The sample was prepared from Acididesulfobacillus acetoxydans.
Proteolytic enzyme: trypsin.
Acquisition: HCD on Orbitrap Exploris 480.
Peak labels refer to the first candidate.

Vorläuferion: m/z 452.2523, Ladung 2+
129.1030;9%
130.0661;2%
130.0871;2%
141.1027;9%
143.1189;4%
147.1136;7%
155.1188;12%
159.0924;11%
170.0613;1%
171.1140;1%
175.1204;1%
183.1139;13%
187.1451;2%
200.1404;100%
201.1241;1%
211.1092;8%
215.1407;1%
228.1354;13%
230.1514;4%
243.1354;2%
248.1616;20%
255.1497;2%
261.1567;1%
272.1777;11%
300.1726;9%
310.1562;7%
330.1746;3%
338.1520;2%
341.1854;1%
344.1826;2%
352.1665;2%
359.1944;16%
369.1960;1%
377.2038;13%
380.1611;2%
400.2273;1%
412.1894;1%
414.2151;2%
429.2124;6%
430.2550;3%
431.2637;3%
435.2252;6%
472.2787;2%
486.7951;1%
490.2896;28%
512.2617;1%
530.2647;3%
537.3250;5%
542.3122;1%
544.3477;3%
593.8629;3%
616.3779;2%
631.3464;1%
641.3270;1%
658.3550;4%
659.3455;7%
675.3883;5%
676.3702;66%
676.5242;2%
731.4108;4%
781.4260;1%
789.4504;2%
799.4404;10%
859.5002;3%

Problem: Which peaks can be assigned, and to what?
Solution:
ion	m/z
y(1) +K	147.1136
y(2) +T	248.1616
y(3) +E	377.2038
y(4) +L	490.2896
y(5) +W	676.3702
y(6) +I	789.4504
b(2) +NI	228.1354
b(3) +W	414.2151
y(1)-H2O	129.1030
y(1)-NH3	130.0871
y(2)-H2O	230.1514
y(3)-H2O	359.1944
y(4)-H2O	472.2787
y(5)-H2O	658.3550
y(5)-NH3	659.3455
y(5)-NH3^2+	330.1746
b(2)-NH3	211.1092
a(2)	200.1404
internal-LE-CO	215.1407
internal-LE	243.1354
internal-IW-CO	272.1777
internal-IW	300.1726
internal-LET	344.1826
internal-WLE	429.2124
internal-WLET	530.2647
imm(W)	159.0924

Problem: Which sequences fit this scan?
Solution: NIWLETK 99%

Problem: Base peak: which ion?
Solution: The peak at m/z 200.1404 comes from a(2), that is, the first 2 residues (NI), charge 1+, minus CO.